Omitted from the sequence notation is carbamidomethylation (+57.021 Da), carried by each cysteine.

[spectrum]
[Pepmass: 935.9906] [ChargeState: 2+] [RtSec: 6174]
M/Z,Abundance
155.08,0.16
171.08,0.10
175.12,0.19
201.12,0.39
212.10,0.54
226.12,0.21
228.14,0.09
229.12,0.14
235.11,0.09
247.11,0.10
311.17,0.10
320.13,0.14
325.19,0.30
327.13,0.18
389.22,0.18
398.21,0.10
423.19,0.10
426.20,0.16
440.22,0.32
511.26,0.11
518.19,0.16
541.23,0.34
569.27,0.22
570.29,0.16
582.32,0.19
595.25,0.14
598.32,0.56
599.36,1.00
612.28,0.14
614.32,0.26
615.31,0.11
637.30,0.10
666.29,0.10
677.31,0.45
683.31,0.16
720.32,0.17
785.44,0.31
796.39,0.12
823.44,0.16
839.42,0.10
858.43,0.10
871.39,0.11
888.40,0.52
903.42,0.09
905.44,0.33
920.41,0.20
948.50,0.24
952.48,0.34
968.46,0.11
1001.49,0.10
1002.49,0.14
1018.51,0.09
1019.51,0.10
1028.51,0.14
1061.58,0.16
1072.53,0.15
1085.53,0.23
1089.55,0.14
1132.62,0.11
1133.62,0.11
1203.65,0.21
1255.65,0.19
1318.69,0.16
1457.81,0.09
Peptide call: VEPNLDAALYWPLNQK - firm
Elemental formula: C87H131N21O25; Calculated mass: 1869.9625 Da; Mass error: +2.2 ppm; Bond coverage: 10 of 15; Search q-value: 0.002; Protein: Matrix metalloproteinase-19 (MMP19, Q99542); Organism: Homo sapiens; Observed mass: 1869.967 Da
Assigned peaks:
ion	m/z
a2	201.12
b2	229.12
internal-PNL	325.19
y3	389.22
b4-NH3	423.19
b4	440.22
y5	599.36
y6	785.44
y7	948.50
y8	1061.58
y9	1132.62
y9 M+1	1133.62
y10	1203.65
y11	1318.69

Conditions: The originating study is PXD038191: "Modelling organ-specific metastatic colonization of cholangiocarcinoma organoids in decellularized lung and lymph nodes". Material from Homo sapiens was analysed. Sample conditions: material: decellularized lung tissue. Proteins were subjected to digestion with trypsin. Instrument: Orbitrap Fusion Lumos, HCD.